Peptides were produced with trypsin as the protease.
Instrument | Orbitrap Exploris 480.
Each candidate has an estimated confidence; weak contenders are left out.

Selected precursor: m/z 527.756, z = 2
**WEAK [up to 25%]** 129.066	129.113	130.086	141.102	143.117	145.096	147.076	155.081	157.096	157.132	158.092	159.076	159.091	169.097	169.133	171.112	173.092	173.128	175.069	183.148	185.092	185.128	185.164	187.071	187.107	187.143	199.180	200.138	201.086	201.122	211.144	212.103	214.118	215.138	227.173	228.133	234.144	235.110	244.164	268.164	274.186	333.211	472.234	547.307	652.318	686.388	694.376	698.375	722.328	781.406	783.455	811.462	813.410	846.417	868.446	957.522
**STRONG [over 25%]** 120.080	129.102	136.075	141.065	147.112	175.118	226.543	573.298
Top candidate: ADSSFDVVSK, probability 0.99
Modified residues: none
Formula: C45H71N11O18
Monoisotopic mass: 1053.4979 Da
Share of listed intensity explained: 31%
Cleavages seen: 7 of 9
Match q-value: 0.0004
Observed mass: 1053.497 Da
Order not shown by the fragments: A1-D2, D6-V7
Interpreted peaks:
129.102 y1-H2O
120.080 imm. F
147.112 y1
187.071 b2
159.076 a2
130.086 y1-NH3
234.144 y2
868.446 y8
694.376 y6
547.307 y5
781.406 y7
333.211 y3